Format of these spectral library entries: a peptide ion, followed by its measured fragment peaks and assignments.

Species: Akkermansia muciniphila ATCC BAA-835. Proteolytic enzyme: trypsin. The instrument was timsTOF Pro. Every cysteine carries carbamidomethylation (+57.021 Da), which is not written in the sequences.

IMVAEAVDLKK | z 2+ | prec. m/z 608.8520
197.127 <2>
217.128 <6>
217.137 <26> a2
217.146 <7>
245.120 <2>
245.132 <25> b2
272.114 <1>
272.124 <2> int(AEA)
275.208 <6> y2
316.170 <2>
328.185 <2> int(VDL)
343.196 <1>
344.203 <17> b3
371.192 <8> int(VAEA)
388.288 <8> y3
413.239 <2>
415.183 <2> int(EAVD)
415.238 <7> b4
429.201 <3>
437.259 <2> y8(2+)
442.255 <2>
445.211 <5>
458.225 <2>
470.260 <2>
486.214 <5>
500.234 <2>
502.232 <4>
503.318 <17> y4
516.286 <2> a5
519.794 <1>
527.315 <2>
528.267 <4>
538.317 <2>
543.302 <2> y10-H2O(2+)
543.797 <1> y10-NH3(2+)
544.275 <5> b5
581.290 <2>
585.286 <6>
599.300 <6>
599.843 <1> precursor-H2O(2+)
601.300 <2>
602.385 <16> y5
615.316 <5> b6
653.350 <2>
655.355 <2>
673.422 <33> y6
698.369 <10>
714.372 <4>
716.325 <3>
727.393 <3>
784.452 <6> y7-H2O
802.464 <38> y7
827.470 <2>
829.409 <5> b8
855.493 <3> y8-H2O
873.460 <3>
873.501 <95> y8
883.486 <3>
954.569 <2> y9-H2O
972.570 <100> y9
1103.611 <48> y10
1106.590 <2>
1167.685 <2>
1216.694 <96> precursor
Conf.: 0.99

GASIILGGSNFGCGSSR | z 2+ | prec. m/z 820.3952
262.152 <4> y2
283.177 <11>
284.158 <4>
284.194 <8> int(ILG)
296.194 <6> int(SII-H2O)
300.161 <5>
301.187 <13> a4
311.170 <23> b4-H2O
314.209 <5> int(SII)
314.217 <6>
329.171 <15>
329.182 <67> b4
379.228 <5>
396.259 <7>
397.246 <7>
406.200 <11> y4
409.276 <5>
412.180 <4>
414.270 <28> a5
416.218 <4>
424.254 <37> b5-H2O
427.285 <10>
442.265 <89> b5
466.301 <16>
471.296 <5>
481.274 <7>
484.310 <4>
486.699 <3>
499.285 <17>
509.324 <11>
509.349 <7>
527.351 <28> a6
537.333 <20> b6-H2O
555.349 <41> b6
556.304 <4>
566.232 <5> y5
566.364 <3>
567.246 <4>
594.357 <21> b7-H2O
598.349 <4>
612.370 <19> b7
623.254 <32> y6
627.335 <5>
650.380 <5>
651.370 <4> b8-H2O
656.306 <21> y13(2+)
669.386 <10> b8
712.849 <11> y14(2+)
738.413 <10> b9-H2O
756.428 <6> b9
770.318 <23> y7
785.416 <5>
812.868 <4>
853.459 <4>
884.357 <23> y8
971.398 <25> y9
1028.423 <35> y10
1067.430 <7> y11-H2O
1085.441 <100> y11
1198.520 <74> y12
1311.620 <10> y13
1621.762 <22>
1639.784 <45> precursor
1642.846 <7>
Conf.: 0.99

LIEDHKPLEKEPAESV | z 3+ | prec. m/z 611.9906
199.185 <2>
382.140 <1>
471.240 <2> b4
474.206 <1>
477.649 <3>
502.247 <3> y5
510.227 <3> int(EDHK)
514.648 <1>
534.622 <2>
538.293 <2> b9(2+)
548.683 <3>
555.196 <2>
571.295 <1>
571.681 <2>
588.723 <1>
593.698 <3>
594.720 <1>
596.658 <1>
600.313 <1>
604.202 <2>
608.296 <1> b5
623.311 <3>
653.832 <1>
667.359 <1>
682.361 <2> y12(2+)
694.378 <1> int(PLEKEP)
700.372 <1>
702.347 <1>
702.841 <2>
723.373 <2>
736.398 <4> b6
851.932 <1> y15-H2O(2+)
977.507 <1>
981.486 <4>
1037.365 <2>
1077.331 <8>
1098.566 <2> y10
1135.241 <2>
1160.370 <3>
1168.366 <2>
1178.390 <5>
1186.390 <4>
1192.399 <7>
1204.392 <7>
1206.436 <12>
1223.438 <58>
1478.747 <3> y13
1490.707 <3>
1500.802 <7> b13
1516.755 <2>
1589.779 <7> y14-H2O
1607.663 <2>
1607.788 <24> y14
1611.836 <2> b14-H2O
1629.846 <24> b14
1688.876 <3> a15
1698.856 <11> b15-H2O
1716.876 <26> b15
1720.870 <14> y15
1734.869 <1>
1815.942 <12>
1833.955 <100> precursor
1834.038 <2>
Conf.: 0.99

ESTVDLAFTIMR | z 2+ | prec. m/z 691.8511
217.081 <7> b2
242.092 <5>
244.170 <13>
282.113 <6>
300.120 <16> b3-H2O
316.150 <5> int(TVD)
318.119 <6>
319.130 <5>
328.189 <5>
353.175 <11>
371.195 <5>
372.195 <5>
389.218 <6>
399.186 <16> b4-H2O
401.187 <5>
419.238 <5> y3
434.254 <5>
464.250 <8>
472.251 <7>
480.309 <7>
486.210 <5>
510.217 <6>
514.209 <20> b5-H2O
520.287 <32> y4
529.317 <5>
530.723 <6>
532.222 <8> b5
533.796 <6>
535.277 <8>
538.779 <5>
544.223 <5>
549.305 <52>
570.298 <14>
600.295 <7>
609.314 <7>
627.299 <20> b6-H2O
667.357 <44> y5
668.338 <10>
673.840 <6>
682.843 <8> precursor-H2O(2+)
683.281 <7>
698.330 <6> b7-H2O
714.306 <6>
714.339 <6>
738.390 <100> y6
739.363 <11>
756.382 <5>
765.323 <5>
773.445 <6>
792.364 <5>
819.471 <5>
851.482 <54> y7
863.463 <7>
877.517 <7>
887.476 <5>
910.504 <5>
914.007 <6>
966.482 <13>
966.509 <66> y8
1021.545 <9>
1061.535 <6>
1065.571 <9> y9
1169.576 <5>
1382.687 <18> precursor
Conf.: 0.99

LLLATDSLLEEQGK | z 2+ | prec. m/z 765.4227
199.180 <6> a2
200.186 <5>
204.134 <3> y2
227.176 <25> b2
286.175 <4> int(LAT)
298.213 <16> int(LLA)
304.114 <4> int(TDS)
332.188 <6> y3
340.262 <24> b3
341.170 <8>
341.256 <4>
381.239 <5>
381.252 <4>
383.302 <6> a4
396.287 <4>
399.259 <9> int(LLAT)
401.201 <8> int(LATD)
411.298 <18> b4
423.298 <3>
443.221 <6> y4-H2O
461.232 <24> y4
467.315 <4>
484.344 <3>
488.234 <4>
491.282 <3>
494.329 <12> b5-H2O
512.340 <7> b5
557.770 <3>
565.263 <3>
572.266 <6> y5-H2O
572.295 <5>
583.307 <14>
590.275 <35> y5
601.317 <5>
627.365 <4> b6
628.367 <4>
652.340 <24> y12(2+)
652.840 <28> y12(2+)+i
685.347 <10> y6-H2O
696.381 <11> b7-H2O
703.358 <39> y6
713.867 <4>
714.406 <8> b7
757.372 <3>
757.397 <4>
809.469 <5> b8-H2O
816.441 <24> y7
827.483 <7> b8
843.432 <5>
903.478 <26> y8
940.567 <11> b9
1018.502 <34> y9
1119.481 <4>
1119.550 <60> y10
1190.591 <12> y11
1191.594 <14> y11+i
1285.656 <36> y12-H2O
1303.675 <14> y12
1399.703 <6>
1409.733 <6>
1416.754 <17> y13
1485.716 <5>
1511.823 <39>
1529.836 <100> precursor
Conf.: 0.99